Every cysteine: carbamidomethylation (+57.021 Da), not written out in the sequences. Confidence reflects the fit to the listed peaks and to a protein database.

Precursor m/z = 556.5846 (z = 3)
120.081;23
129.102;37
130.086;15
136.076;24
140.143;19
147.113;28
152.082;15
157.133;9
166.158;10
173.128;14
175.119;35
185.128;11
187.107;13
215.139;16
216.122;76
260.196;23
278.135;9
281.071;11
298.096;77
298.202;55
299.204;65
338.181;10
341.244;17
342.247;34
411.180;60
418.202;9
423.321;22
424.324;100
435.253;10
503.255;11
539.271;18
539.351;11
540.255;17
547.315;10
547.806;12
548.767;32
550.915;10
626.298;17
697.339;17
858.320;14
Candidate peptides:
- (+42.01)-HEAFESDLAAHQDR, less likely
What each peak is: 120.081 [immonium F], 152.082 [a1], 175.119 [y1], 278.135 [y4++], 418.202 [y3], 550.915 [precursor-NH3+++], 626.298 [y5], 697.339 [y6], 858.320 [b7]

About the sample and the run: Source species: Mus musculus. The sample: strain: C57BL/6; material: jejunum enterocytes. The protein sample was treated with trypsin for digestion. Fragmented using HCD.